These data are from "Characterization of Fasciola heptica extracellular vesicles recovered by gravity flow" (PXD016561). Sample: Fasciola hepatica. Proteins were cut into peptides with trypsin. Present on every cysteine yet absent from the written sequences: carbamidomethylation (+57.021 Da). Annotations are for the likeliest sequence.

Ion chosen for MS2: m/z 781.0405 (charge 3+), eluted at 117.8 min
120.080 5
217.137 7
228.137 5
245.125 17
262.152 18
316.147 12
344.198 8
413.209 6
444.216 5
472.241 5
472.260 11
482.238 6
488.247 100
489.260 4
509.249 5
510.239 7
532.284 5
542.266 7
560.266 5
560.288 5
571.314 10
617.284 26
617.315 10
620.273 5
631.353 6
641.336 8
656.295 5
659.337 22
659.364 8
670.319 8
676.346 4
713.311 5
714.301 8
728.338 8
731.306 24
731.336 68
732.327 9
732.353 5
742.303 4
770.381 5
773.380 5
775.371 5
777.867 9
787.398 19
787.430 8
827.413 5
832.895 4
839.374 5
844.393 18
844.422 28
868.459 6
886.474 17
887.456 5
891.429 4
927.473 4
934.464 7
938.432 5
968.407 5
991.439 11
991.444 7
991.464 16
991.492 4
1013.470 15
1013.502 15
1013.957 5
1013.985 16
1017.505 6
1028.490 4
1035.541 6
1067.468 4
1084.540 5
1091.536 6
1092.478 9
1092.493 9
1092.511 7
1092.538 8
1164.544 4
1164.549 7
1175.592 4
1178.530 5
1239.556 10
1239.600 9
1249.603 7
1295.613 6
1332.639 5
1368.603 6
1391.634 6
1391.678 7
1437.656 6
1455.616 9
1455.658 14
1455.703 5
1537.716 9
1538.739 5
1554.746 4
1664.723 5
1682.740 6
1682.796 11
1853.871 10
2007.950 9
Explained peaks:
| m/z | ion |
|---|---|
| 120.080 | immonium F |
| 245.125 | y2-NH3+ |
| 262.152 | y2+ |
| 316.147 | b3+ |
| 344.198 | internal PFV |
| 413.209 | b4+ |
| 488.247 | y4+ |
| 542.266 | b5-H2O+ |
| 560.266 | b5+ |
| 617.284 | y5+ |
| 641.336 | b6-H2O+ |
| 659.337 | b6+ |
| 713.311 | y6-H2O+ |
| 714.301 | y6-NH3+ |
| 728.338 | y12++ |
| 731.336 | y6+ |
| 770.381 | b7-NH3+ |
| 775.371 | precursor-NH3+++ |
| 777.867 | y13++ |
| 787.398 | b7+ |
| 832.895 | y14-H2O++ |
| 844.422 | y7+ |
| 868.459 | b8-H2O+ |
| 886.474 | b8+ |
| 891.429 | y15++ |
| 991.444 | y8+ |
| 1013.470 | y17++ |
| 1084.540 | b10-H2O+ |
| 1092.493 | y9+ |
| 1239.556 | y10+ |
| 1249.603 | b11+ |
| 1332.639 | b12-H2O+ |
| 1368.603 | y11+ |
| 1437.656 | y12-H2O+ |
| 1455.658 | y12+ |
| 1682.796 | y14+ |
| 1853.871 | b16+ |
| 2007.950 | y17-H2O+ |
Proposed sequence: SDLPFVQVSEFTM[+15.9949]LNEPESR, firm
Elemental formula: C102H157N25O36S
Monoisotopic mass: 2340.0944 Da
Mass error: +2.3 ppm
Cleavages seen: 15 of 19
Protein match: Phosphodiesterase-nucleotide pyrophosphatase (D915_001731, A0A4E0S3H1)
Residues: 201-220
Neutral mass: 2340.100 Da
Residues the ladder does not order: S1-L3, P17-E18, S19-R20